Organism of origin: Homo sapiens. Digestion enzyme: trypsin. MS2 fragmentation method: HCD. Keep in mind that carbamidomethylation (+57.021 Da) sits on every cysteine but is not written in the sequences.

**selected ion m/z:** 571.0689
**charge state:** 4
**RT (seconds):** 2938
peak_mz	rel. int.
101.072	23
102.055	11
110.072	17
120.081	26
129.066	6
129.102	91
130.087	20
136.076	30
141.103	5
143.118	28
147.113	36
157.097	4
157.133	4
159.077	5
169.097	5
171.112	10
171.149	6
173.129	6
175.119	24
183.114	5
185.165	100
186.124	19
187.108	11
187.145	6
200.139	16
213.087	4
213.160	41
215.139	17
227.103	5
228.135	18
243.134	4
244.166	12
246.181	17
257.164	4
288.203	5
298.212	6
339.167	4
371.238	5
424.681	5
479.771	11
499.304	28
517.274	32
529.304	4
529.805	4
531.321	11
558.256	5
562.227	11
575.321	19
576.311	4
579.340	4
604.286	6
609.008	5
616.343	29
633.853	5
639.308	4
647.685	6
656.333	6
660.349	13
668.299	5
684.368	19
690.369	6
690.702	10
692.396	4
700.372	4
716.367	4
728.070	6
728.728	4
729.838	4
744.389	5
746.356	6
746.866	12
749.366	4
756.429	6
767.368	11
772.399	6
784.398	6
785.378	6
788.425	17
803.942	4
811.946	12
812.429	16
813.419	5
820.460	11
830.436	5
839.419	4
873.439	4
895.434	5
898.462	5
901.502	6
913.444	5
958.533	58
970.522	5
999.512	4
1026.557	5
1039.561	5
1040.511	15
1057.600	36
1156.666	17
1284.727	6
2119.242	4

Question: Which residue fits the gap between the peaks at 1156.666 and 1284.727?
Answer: The two peaks differ by 128.061; this matches glutamine (Q), residue mass 128.059.

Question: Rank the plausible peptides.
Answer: VLEDGKQQVQVVGLQEREVK (very strong)

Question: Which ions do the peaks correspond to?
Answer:
mz,ion
147.113,y1 +K
246.181,y2 +V
531.321,y4 +RE
788.425,y6 +QE
901.502,y7 +L
958.533,y8 +G
479.771,y8^2
1057.600,y9 +V
529.304,y9^2
1156.666,y10 +V
1284.727,y11 +Q
692.396,y12^2 +V
756.429,y13^2 +Q
820.460,y14^2 +Q
609.008,y16^3 +GK
970.522,y17^2 +D
690.369,y18^3 +E
728.070,y19^3 +L
213.160,b2 +VL
898.462,b8
129.102,y1-18
130.087,y1-17
257.164,y4-18^2
811.946,y14-17^2
185.165,a2
101.072,imm. Q
102.055,imm. E
529.805,y9^2 isotope
690.702,y18^3 isotope

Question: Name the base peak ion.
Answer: m/z 185.165 is assigned as a2, that is, the first 2 residues (VL), charge 1+, minus CO.